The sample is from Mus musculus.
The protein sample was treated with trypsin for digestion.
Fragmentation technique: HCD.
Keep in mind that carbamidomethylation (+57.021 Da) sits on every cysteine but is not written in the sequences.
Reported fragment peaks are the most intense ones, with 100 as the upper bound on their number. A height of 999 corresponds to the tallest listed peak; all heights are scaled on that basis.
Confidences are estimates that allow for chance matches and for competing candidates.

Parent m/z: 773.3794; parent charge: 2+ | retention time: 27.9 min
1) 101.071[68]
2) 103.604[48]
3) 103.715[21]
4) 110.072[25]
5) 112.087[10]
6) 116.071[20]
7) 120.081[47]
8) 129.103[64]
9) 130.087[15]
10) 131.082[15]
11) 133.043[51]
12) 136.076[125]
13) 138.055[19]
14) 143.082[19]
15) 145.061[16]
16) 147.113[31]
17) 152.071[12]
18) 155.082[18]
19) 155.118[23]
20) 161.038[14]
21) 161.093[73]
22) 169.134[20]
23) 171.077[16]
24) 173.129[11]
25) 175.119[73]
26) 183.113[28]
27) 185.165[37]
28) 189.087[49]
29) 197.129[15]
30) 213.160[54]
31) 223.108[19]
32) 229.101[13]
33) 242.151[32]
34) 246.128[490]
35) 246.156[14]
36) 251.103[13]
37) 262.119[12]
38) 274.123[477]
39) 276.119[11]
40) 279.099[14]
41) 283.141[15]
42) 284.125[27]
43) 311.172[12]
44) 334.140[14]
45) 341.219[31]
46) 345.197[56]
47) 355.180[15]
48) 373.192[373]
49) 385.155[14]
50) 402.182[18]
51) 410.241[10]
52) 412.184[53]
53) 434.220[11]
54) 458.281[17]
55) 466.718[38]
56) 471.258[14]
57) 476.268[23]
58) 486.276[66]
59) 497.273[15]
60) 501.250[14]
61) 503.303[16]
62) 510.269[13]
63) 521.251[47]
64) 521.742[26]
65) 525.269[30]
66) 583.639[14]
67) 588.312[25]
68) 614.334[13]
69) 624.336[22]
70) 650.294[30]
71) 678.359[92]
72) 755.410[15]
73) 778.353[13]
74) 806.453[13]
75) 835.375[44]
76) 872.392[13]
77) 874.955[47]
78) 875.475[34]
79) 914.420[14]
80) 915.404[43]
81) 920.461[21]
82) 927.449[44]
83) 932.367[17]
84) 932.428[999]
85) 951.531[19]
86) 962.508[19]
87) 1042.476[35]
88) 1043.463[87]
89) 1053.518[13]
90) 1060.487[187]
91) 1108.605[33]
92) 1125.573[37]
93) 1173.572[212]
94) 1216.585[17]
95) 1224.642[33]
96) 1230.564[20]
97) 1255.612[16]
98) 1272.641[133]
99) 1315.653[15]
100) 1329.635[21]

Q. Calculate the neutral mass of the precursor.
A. 1544.744 Da; that is (m/z − 1.00728) times 2.

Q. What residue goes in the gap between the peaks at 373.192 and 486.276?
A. Delta = 113.084; match: leucine or isoleucine (L/I) (residue mass 113.084).

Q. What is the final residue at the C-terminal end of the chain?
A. R (arginine).

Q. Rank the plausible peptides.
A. CIVLQPGQESGMAR, probability 99%

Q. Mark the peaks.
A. immonium Q 101.071, immonium R-NH3 112.087, a1 133.043, internal SG 145.061, internal PG 155.082, y1 175.119, internal IV-CO 185.165, internal IV 213.160, internal LQ 242.151, a2 246.128, y2 246.156, b2 274.123, internal QPG 283.141, internal VLQ 341.219, a3 345.197, b3-H2O 355.180, b3 373.192, internal PGQE 412.184, y4 434.220, a4 458.281, y9++ 466.718, b4 486.276, y5 521.251, y10-H2O++ 521.742, b5 614.334, y6 650.294, y7 778.353, y8 835.375, y9-H2O 914.420, y9-NH3 915.404, y9 932.428, y10-H2O 1042.476, y10-NH3 1043.463, y10 1060.487, y11 1173.572, y12-NH3 1255.612, y12 1272.641

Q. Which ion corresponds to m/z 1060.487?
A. The ion observed at m/z 1060.487 is y10. It represents the last 10 residues (QPGQESGMAR), charge 1+.

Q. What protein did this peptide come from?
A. Isoform 3 of Interferon alpha/beta receptor 2 (Ifnar2, O35664-3), residues 227 to 240.

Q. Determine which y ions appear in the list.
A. y1, y2, y4, y5, y6, y7, y8, y9, y10, y11 and y12.